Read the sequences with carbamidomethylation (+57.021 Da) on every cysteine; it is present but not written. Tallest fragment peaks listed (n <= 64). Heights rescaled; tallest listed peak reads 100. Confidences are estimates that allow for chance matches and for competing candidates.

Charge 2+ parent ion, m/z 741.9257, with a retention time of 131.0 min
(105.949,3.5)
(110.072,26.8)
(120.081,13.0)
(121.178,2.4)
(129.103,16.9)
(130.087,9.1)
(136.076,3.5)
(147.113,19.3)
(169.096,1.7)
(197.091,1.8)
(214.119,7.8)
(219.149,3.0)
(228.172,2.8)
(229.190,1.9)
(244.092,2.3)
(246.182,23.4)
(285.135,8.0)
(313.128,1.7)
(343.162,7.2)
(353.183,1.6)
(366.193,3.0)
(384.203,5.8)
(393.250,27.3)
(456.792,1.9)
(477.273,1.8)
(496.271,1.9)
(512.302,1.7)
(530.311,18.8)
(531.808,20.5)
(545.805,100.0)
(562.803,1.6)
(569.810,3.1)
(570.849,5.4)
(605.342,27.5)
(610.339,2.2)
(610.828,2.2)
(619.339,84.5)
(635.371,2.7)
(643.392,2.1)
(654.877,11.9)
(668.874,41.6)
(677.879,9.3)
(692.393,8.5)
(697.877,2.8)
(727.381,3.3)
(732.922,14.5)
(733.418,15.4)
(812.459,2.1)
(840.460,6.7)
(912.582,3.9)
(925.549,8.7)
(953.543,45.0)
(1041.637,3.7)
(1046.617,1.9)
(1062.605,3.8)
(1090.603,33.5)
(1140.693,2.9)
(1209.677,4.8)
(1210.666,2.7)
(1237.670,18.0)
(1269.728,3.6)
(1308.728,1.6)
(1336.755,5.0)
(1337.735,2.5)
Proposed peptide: VNEVERLIHFVK (confidence 99%)
Chemical formula: C68H111N19O18 | Calculated monoisotopic mass: 1481.8354 Da | Explained intensity: 84% | Cleavages seen: 10 of 11 | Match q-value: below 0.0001 | Protein: Amine oxidase [flavin-containing] B (Maob, Q8BW75) | Taxon: Mus musculus | Measured neutral mass: 1481.837 Da
Fragment matches: 545.81 = b9 2+ | 619.34 = b10 2+ | 953.54 = b8 | 668.87 = b11 2+ | 1090.60 = b9 | 393.25 = y3 | 110.07 = imm(H) | 246.18 = y2 | 147.11 = y1 | 530.31 = y4 | 1237.67 = b10 | 129.10 = y1-H2O | 733.42 = precursor-NH3 2+ | 732.92 = precursor-H2O 2+ | 120.08 = imm(F) | 130.09 = y1-NH3 | 925.55 = a8 | 692.39 = y11 2+ | 285.14 = HF internal | 214.12 = b2 | 343.16 = b3 | 840.46 = b7 | 384.20 = HFV internal | 570.85 = y9 2+ | 1209.68 = a10 | 912.58 = y7 | 1062.61 = a9 | 1269.73 = y10 | 727.38 = b6 | 1140.69 = y9 | 228.17 = y2-H2O | 635.37 = y10 2+ | 244.09 = NE internal | 610.83 = b10-NH3 2+ | 610.34 = b10-H2O 2+ | 812.46 = a7 | 643.39 = y5 | 456.79 = y7 2+ | 477.27 = b8 2+ | 197.09 = b2-NH3 | 512.30 = y4-H2O

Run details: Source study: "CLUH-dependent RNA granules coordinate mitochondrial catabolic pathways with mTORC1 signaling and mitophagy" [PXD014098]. The specimen is from Mus musculus. The study asks how the mRNA-binding protein CLUH organises mitochondrial metabolism in liver cells in response to nutrients. Label-free proteomics compared primary hepatocytes from liver-specific Cluh knockout mice and wild-type littermates, under basal glucose-rich medium and after 2 h of HBSS starvation. Recorded for this sample: material: primary hepatocytes; genotype: liver-specific Cluh knockout. The peptides result from digestion with trypsin. Spectra from Q Exactive, fragmentation method HCD.